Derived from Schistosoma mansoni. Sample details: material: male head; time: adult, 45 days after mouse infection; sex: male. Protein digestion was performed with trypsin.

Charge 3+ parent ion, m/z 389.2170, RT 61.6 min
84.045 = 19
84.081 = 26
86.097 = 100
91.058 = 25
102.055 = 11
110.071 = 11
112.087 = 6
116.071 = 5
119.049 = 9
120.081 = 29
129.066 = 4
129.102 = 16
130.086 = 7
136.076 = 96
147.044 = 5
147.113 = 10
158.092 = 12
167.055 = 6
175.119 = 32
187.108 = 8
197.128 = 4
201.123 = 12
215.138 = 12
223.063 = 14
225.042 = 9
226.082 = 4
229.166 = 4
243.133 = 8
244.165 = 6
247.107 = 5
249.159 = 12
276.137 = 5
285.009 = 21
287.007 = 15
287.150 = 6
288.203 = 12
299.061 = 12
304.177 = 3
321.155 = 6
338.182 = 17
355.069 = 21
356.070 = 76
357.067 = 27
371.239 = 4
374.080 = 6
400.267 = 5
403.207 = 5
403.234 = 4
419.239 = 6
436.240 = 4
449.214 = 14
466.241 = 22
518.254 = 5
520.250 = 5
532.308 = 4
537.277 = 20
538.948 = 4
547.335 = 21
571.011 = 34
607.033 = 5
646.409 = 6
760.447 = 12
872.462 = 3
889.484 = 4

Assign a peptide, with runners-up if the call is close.
YLENVFRPK
Confidence: confident

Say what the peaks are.
84.05 imm(E-H2O)
84.08 imm(K-NH3)
86.10 imm(L/I)
102.06 imm(E)
112.09 imm(R-NH3)
120.08 imm(F)
129.10 y1-H2O
130.09 y1-NH3
136.08 imm(Y)
147.11 y1
244.17 y2
249.16 a2
400.27 y3
436.24 y7-H2O 2+
547.34 y4
646.41 y5
760.45 y6
872.46 y7-NH3
889.48 y7

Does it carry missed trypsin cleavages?
None.

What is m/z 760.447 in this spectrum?
At m/z 760.447: y6, corresponding to the last 6 residues (NVFRPK), charge 1+.

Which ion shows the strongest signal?
The peak at m/z 86.097 is the ion imm(L/I), which here means the immonium ion of leucine or isoleucine.